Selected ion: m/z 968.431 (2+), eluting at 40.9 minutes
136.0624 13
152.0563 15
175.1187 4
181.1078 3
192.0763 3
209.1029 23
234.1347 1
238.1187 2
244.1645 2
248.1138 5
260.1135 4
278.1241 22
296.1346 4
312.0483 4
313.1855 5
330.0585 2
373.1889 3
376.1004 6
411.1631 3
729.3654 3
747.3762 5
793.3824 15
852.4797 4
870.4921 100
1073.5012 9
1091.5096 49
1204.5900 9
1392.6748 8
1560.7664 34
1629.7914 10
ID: AHS(ph)PASTLPNSPGSTFER (90%)
Mods: phosphorylation on S3
Theoretical neutral mass: 1934.8524 Da
Bonds covered: 7 of 17
Protein: Collagen alpha-1(XVII) chain (COL17A1, Q9UMD9)
Position in protein: 83-100
Peak labels:
175.1187 → y1
793.3824 → y7
1091.5096 → y10
1204.5900 → y11
1392.6748 → y13
1560.7664 → y15
209.1029 → b2
376.1004 → b3
1073.5012 → y10-18
1629.7914 → y16-98
278.1241 → b3-98
747.3762 → b8-98
181.1078 → a2

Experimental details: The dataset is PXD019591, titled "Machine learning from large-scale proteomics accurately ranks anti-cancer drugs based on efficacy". Species: Homo sapiens. Recorded for this sample: material: cancer cell line. The protease here was trypsin. Measurements were performed with Q Exactive Plus as the instrument.